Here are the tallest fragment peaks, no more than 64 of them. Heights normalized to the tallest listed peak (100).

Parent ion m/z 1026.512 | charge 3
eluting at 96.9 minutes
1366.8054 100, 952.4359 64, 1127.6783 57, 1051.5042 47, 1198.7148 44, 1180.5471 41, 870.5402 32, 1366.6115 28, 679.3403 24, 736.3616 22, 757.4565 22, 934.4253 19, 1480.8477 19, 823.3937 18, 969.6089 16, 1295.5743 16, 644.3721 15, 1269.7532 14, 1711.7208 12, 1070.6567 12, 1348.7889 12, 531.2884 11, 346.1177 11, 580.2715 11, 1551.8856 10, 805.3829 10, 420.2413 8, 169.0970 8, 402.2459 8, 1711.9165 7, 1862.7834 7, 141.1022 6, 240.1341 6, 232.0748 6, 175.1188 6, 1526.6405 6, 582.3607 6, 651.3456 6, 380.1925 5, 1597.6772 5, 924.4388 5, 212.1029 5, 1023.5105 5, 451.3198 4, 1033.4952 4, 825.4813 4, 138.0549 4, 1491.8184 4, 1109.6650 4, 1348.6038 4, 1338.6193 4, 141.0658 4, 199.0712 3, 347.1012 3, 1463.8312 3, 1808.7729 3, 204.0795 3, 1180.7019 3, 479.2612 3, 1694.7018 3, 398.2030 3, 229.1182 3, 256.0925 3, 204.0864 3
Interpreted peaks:
y1	175.12
y3	402.25
y4	531.29
y5	644.37
y6	757.46
y7	870.54
y8	969.61
y9	1070.66
y10	1127.68
y11	1198.71
y12	1269.75
y13	1366.81
y14	1480.85
y15	1551.89
y16	1711.92
b1	420.24
b2	580.27
b3	679.34
b4	736.36
b5	823.39
b6	952.44
b7	1051.50
b8	1180.55
b9	1295.57
b10	1366.61
b11	1526.64
b12	1597.68
b13	1711.72
b14	1808.77
y10-H2O	1109.67
y11-H2O	1180.70
y13-H2O	1348.79
y14-NH3	1463.83
b5-H2O	805.38
b6-H2O	934.43
b7-H2O	1033.50
b10-H2O	1348.60
b13-NH3	1694.70
b15-NH3	1862.78
a3	651.35
a6	924.44
a7	1023.51
a10	1338.62
internal PA-CO	141.10
internal PA	169.10
internal AC[Carbamidomethyl]-CO	204.08
internal NP	212.10
internal EV	229.12
internal AC[Carbamidomethyl]	232.07
internal PAA	240.13
internal C[Carbamidomethyl]AN	346.12
internal N[Deamidated]AC[Carbamidomethyl]	347.10
internal PAAGT	398.20
Proposed peptide: [TMTpro]-DC[Carbamidomethyl]VGSEVEN[Deamidated]AC[Carbamidomethyl]ANPAAGTVILLENLR [near certain]
Mods: a TMTpro tag on the N-terminus, carbamidomethylation on C2, deamidation on N9 and carbamidomethylation on C11; Molecular formula: C122[13C]7H214N34[15N]2O46S2; Calculated mass: 3076.5130 Da; Explained intensity: 95%; Cleavages seen: 24 of 25; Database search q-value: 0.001; Protein match: Phosphoglycerate kinase 1 (Pgk1, P16617); Species: Rattus norvegicus; Measured neutral mass: 3076.514 Da; Residues the ladder does not order: N24-L25

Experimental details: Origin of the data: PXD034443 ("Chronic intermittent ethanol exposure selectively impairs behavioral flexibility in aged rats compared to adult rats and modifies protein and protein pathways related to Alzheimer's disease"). Sample organism: Rattus norvegicus. Sample details: material: hippocampus; time: young adult (8 weeks old at start); tmt mix: ethanol gavage and water gavage rats; fraction: 17. The protein sample was treated with trypsin for digestion. Data acquired on Q Exactive HF.